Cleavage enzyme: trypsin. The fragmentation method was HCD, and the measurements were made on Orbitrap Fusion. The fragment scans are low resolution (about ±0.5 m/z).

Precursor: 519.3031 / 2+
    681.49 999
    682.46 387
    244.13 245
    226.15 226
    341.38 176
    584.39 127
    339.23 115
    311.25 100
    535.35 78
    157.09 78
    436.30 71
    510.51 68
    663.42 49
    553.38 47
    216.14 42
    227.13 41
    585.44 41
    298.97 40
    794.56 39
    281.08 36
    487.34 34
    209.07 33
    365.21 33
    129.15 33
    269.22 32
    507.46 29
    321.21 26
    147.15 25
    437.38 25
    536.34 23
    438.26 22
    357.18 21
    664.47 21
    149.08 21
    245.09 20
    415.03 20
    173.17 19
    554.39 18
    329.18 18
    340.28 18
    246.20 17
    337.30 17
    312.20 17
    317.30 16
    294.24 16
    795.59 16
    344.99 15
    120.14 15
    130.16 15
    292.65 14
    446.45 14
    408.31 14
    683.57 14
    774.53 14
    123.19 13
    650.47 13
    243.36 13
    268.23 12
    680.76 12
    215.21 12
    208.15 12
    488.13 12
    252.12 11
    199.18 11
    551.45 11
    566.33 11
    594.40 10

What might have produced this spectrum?
(fo)-QSLPPGLAVK
How sure: fairly high

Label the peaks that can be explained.
y1 147.15
b1 157.09
a2 216.14
b2-18 226.15
b2 244.13
b3-18 339.23
y7^2 341.38
b3 357.18
b4-18 436.30
b4-18 isotope 437.38
y5 487.34
prec-18^2 510.51
y6 584.39
y6 isotope 585.44
y7-18 663.42
y7 681.49
y7 isotope 682.46
y8 794.56
y8 isotope 795.59

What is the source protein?
Large ribosomal subunit protein eL38 (RPL38, P63173), residues 58 to 67.

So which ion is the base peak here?
The ion y7 gives the peak at m/z 681.49; it corresponds to the last 7 residues (PPGLAVK), charge 1+.

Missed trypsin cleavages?
Missed cleavages: none.